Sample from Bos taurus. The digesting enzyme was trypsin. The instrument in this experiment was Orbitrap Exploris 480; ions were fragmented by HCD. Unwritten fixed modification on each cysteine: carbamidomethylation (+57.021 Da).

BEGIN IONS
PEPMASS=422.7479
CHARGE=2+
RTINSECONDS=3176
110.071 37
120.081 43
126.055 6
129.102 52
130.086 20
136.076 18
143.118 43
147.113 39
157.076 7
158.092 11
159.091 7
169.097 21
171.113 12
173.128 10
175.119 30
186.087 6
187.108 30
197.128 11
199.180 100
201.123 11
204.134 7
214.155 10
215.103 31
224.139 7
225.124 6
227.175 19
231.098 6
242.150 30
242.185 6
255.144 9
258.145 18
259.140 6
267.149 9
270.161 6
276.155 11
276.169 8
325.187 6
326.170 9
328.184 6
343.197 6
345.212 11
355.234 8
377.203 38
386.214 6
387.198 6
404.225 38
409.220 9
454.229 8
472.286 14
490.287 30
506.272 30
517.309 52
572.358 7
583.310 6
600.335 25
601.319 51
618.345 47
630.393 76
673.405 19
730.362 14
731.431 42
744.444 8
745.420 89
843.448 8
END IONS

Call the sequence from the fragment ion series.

The precursor has m/z 422.7479 and charge 2+, which gives a neutral mass of 843.481 Da.

In the y series, reading runs from the C-terminus and begins at water plus a proton (19.018):
y1 175.119: +156.101 = R
y2 276.169: +101.050 = T
y3 404.225: +128.056 = Q
y4 517.309: +113.084 = L/I
y5 630.393: +113.084 = L/I
y6 745.420: +115.027 = D
MH+ minus the last y ion: 99.07 = V

b series, read from the N-terminus, starting from a proton (1.007):
b2 215.103: +214.096 = a gap, perhaps D + V
b3 328.184: +113.081 = L/I

Result: VDLLQTR, 843.481 Da (calculated). Note that the steps do not separate L from I.

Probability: 99%
Peak assignments: 158.092 y1-17; 175.119 y1; 187.108 a2; 215.103 b2; 259.140 y2-17; 276.169 y2; 325.187 internal LQT-18; 328.184 b3; 343.197 internal LQT; 355.234 internal LLQ; 386.214 y3-18; 387.198 y3-17; 404.225 y3; 517.309 y4; 630.393 y5; 745.420 y6